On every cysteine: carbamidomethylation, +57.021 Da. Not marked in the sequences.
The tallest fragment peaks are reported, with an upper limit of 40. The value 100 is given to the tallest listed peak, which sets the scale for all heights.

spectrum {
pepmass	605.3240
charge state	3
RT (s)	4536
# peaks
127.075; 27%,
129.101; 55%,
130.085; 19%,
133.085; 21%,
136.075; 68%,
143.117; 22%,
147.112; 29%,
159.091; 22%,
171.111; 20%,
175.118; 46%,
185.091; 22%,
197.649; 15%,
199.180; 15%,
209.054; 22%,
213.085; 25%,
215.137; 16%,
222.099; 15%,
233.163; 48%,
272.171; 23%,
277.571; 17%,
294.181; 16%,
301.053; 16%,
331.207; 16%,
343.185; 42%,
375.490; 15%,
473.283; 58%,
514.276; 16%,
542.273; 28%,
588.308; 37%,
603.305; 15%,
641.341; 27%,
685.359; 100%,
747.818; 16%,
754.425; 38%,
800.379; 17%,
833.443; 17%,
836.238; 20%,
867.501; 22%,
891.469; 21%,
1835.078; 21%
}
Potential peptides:
#1 FASHVVLLFDPDAAGVR (confidence 99%)
Explained intensity: 41% | Source protein: DNA primase (dnaG, A0A0K2G8I1) | Measured neutral mass: 1812.950 Da | Stretches of unproven order: F1-V5, G15-V16
Explained peaks:
- y1, 175.118
- y3, 331.207
- y5, 473.283
- y6, 588.308
- y7, 685.359
- y7 2+, 343.185
- y8, 800.379
- b5, 542.273
- b6, 641.341
- b7, 754.425
- b8, 867.501
- a5, 514.276

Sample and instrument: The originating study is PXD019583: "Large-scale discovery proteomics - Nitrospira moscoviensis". The analysed material came from Nitrospira moscoviensis. Digestion of the proteins employed trypsin. The spectra were recorded on Q Exactive.